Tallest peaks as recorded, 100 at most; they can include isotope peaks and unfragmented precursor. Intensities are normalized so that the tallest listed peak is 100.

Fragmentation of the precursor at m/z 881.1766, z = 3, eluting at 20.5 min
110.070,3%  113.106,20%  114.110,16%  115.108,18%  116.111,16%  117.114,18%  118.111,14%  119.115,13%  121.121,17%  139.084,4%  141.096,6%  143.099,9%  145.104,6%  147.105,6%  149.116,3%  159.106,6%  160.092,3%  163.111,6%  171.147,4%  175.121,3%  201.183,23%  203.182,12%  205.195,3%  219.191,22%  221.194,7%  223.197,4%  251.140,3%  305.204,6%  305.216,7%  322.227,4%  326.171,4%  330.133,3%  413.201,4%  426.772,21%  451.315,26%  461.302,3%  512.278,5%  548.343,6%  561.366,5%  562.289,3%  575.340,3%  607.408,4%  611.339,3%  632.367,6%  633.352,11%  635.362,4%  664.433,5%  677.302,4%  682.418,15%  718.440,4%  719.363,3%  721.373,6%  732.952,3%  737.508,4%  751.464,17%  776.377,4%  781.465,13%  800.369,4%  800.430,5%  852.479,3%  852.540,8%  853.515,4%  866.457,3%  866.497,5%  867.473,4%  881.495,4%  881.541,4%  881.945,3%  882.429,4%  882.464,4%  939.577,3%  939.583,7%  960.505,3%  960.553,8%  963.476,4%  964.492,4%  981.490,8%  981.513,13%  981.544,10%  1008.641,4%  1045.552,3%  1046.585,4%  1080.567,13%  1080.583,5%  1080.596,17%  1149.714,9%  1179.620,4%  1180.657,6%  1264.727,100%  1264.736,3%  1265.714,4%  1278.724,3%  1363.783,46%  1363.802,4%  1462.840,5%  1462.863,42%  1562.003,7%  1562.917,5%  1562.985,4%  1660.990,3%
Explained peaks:
y1 +K(+304.21) 451.315
y3 +GV 607.408
y4 +G 664.433
y5 +S 751.464
y6 +D 866.497
y7 +N(+0.98) 981.513
y8 +V 1080.583
y10 +VV 1278.724
b1 +(+304.21)-K(+304.21) 737.508
b2 +D 852.540
b2 2+ 426.772
b3 +S 939.577
b5 +PL 1149.714
b6 +D 1264.736
b7 +V 1363.802
b7 2+ 682.418
b8 +V 1462.863
b9 2+ +V 781.465
b10 +V 1660.990
b15 2+ 1046.585
y7-NH3 964.492
internal PLD 326.171
internal DSPL 413.201
reporter ion 113.106
reporter ion 114.110
reporter ion 115.108
reporter ion 116.111
reporter ion 117.114
reporter ion 118.111
reporter ion 119.115
reporter ion 121.121
Best match: (+304.21)-K(+304.21)DSPLDVVVVN(+0.98)DSGGVK(+304.21)
Confidence: probable
Molecular formula: C95[13C]21H197N28[15N]3O37
Measured neutral mass: 2640.508 Da
Order not fixed by the main ion series: P4-L5

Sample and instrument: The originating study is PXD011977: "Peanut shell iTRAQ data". Organism of origin: Arachis hypogaea. Sample conditions: run type: fraction series; material: shell; extract: high-pH reversed-phase peptide fraction; itraq channels: mixed treatment conditions. Peptides were generated by digestion with trypsin. The instrument was TripleTOF 5600.